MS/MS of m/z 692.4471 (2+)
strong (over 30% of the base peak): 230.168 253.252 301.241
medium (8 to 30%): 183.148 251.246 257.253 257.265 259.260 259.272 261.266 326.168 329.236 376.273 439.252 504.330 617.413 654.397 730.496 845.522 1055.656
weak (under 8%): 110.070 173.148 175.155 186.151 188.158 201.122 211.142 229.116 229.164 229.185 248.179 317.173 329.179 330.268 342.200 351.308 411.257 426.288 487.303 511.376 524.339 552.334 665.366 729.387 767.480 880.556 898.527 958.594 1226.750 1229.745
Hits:
- (tmt)-VPIDLLQK(tmt), probability 99%
Mods: a TMT 6/10/11-plex tag on the N-terminus and a TMT 6/10/11-plex tag on K8 | Molecular formula: C59[13C]8H116N12[15N]2O16 | Calculated mass: 1382.8903 Da | Share of listed intensity explained: 58% | Bond coverage: 7 of 7 | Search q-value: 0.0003 | Protein match: pyridoxal 5'-phosphate synthase (glutamine hydrolyzing) (MGAL_10B058384, A0A8B6FKX5) | Protein positions: 212-219 | Species: Mytilus galloprovincialis | Neutral mass: 1382.880 Da | Residues whose order the peaks leave open: none
Fragment assignments:
376.273	y1
504.330	y2
617.413	y3
730.496	y4
845.522	y5
1055.656	y7
329.236	b1
426.288	b2
654.397	b4
767.480	b5
880.556	b6
487.303	y2-NH3
301.241	a1
511.376	a3
326.168	internal PID
342.200	internal IDL
439.252	internal PIDL
552.334	internal PIDLL
230.168	cleaved tag

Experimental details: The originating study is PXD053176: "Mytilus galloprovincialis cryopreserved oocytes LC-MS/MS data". organism=Mytilus galloprovincialis. Experimental condition: material: oocytes; multiplexed conditions: seawater control, DMSO 1.5 M, ethylene glycol 1.5 M, each cryoprotectant with flash freezing or monitored slow freezing; fraction: 7. The peptides result from digestion with trypsin. The instrument used was LTQ Orbitrap Elite.